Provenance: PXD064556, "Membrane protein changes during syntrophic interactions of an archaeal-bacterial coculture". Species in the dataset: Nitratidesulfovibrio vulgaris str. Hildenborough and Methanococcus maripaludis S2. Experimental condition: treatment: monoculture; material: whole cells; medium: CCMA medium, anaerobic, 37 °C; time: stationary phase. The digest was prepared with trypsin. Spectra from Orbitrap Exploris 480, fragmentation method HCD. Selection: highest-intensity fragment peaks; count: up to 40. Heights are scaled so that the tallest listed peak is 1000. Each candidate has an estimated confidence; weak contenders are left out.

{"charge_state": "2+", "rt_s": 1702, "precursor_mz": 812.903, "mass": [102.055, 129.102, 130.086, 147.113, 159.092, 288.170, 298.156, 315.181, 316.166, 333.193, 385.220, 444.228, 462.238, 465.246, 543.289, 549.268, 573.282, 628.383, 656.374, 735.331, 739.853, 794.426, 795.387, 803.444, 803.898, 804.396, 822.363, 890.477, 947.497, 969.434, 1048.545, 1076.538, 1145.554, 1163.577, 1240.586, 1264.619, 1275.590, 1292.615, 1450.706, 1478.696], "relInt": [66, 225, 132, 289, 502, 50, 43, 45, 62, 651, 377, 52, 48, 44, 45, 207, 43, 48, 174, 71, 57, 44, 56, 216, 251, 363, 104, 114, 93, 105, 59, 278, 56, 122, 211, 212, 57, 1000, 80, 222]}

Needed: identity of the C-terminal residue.
Lysine, i.e. K.

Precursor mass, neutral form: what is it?
Applying (m/z − 1.00728) × 2 yields 1623.791 Da.

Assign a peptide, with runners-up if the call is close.
RIDGTIFSGESEWK
Est. probability: 99%

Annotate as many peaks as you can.
1292.615 is b12+, 333.193 is y2+, 159.092 is Imm-W, 385.220 is b3+, 804.396 is precursor-NH3++, 147.113 is y1+, 1076.538 is b10+, 803.898 is precursor-H2O++, 129.102 is y1-H2O+, 1478.696 is b13+, 803.444 is b7+, 1264.619 is a12+, 1240.586 is y11+, 549.268 is y4+, 656.374 is b6+, 130.086 is y1-NH3+, 1163.577 is b11+, 890.477 is b8+, 969.434 is y8+, 822.363 is y7+, 947.497 is b9+, 1450.706 is a13+, 735.331 is y6+, 102.055 is Imm-E, 316.166 is y2-NH3+, 1048.545 is a10+, 1275.590 is b12-NH3+, 739.853 is b13++, 1145.554 is b11-H2O+, 444.228 is y3-H2O+, 628.383 is a6+, 462.238 is y3+, 543.289 is b5+, 315.181 is y2-H2O+, 465.246 is b9-H2O++, 573.282 is b11-H2O++

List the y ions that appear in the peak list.
y1, y2, y3, y4, y6, y7, y8 and y11.

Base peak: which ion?
Assignment for m/z 1292.615: b12+, i.e. the first 12 residues (RIDGTIFSGESE), charge 1+.

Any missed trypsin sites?
Missed sites: 1, after R1.